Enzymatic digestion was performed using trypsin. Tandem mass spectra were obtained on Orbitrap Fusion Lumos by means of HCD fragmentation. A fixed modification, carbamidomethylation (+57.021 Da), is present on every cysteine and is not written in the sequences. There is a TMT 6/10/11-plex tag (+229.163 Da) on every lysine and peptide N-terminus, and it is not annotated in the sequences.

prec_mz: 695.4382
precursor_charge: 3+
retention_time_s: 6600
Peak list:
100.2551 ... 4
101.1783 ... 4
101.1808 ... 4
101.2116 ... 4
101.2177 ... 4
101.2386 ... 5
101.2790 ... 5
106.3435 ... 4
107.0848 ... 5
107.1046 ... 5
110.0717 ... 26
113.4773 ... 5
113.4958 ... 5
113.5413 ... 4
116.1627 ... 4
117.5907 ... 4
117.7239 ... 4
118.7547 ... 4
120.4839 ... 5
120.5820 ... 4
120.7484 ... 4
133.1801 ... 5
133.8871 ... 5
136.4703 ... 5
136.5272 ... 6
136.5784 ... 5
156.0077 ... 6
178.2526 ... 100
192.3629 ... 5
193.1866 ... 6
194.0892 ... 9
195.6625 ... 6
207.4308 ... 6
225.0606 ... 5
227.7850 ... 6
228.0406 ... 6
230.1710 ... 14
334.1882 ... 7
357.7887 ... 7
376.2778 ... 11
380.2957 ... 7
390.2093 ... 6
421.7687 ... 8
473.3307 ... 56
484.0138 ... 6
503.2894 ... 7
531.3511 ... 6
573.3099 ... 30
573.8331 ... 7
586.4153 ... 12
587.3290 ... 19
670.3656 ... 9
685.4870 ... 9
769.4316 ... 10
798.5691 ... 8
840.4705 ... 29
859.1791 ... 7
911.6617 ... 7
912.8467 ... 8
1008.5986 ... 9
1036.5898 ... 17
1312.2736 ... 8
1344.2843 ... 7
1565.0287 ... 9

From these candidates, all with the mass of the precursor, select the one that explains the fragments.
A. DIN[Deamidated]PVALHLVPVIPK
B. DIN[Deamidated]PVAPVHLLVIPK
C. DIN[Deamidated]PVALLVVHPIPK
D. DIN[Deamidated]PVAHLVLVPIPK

The answer is B, DIN[Deamidated]PVAPVHLLVIPK. Matched b and y ions: 8 for A, 12 for B, 7 for C and 7 for D.

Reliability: very likely, 95%
Peak annotations: y2 at 473.3307; b3 at 573.3099; b6 at 840.4705; immonium H at 110.0717; b9^2 at 587.3290; b8 at 1036.5898; intact tag at 230.1710; y3 at 586.4153; y1 at 376.2778; b5 at 769.4316; a8 at 1008.5986; b4 at 670.3656; y4 at 685.4870; y5 at 798.5691; internal-PVH at 334.1882; y6 at 911.6617